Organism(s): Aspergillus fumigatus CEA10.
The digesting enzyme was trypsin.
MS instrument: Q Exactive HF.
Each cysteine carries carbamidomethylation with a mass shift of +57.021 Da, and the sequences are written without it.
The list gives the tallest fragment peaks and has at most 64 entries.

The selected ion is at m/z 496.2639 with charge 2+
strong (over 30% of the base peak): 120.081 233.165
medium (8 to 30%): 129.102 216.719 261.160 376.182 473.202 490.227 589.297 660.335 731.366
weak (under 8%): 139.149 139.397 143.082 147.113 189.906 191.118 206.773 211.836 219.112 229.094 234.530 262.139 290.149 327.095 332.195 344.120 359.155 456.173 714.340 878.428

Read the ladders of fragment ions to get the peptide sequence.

For the precursor at m/z 496.2639 in charge state 2+, the neutral mass is 990.513 Da.

y ladder, read from the C-terminal end, beginning with water plus a proton (19.018):
y1 147.113: +128.095 = K
y2 262.139: +115.026 = D
y3 376.182: +114.043 = N
y4 490.227: +114.045 = N
y5 589.297: +99.070 = V
y6 660.335: +71.038 = A
y7 731.366: +71.031 = A
y8 878.428: +147.062 = F
Whole peptide (MH+) minus the last y ion: 113.09 = L/I

Series: b; read from: N-terminus; start: a proton (1.007):
b2 261.160: +260.153 = possibly F + L/I
b3 332.195: +71.035 = A

Peptide matched to the spectrum: IFAAVNNDK, computed mass 990.513 Da. Caveat: nothing in these steps tells L from I.

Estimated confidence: 99%
Labelled peaks: immonium F 120.08; y1-H2O 129.10; internal AA 143.08; y1 147.11; internal FA-CO 191.12; internal FA 219.11; internal NN 229.09; a2 233.17; b2 261.16; y2 262.14; internal FAA 290.15; b3 332.20; internal NND 344.12; y3-NH3 359.16; y3 376.18; y4-NH3 473.20; y4 490.23; y5 589.30; y6 660.34; y7-NH3 714.34; y7 731.37; y8 878.43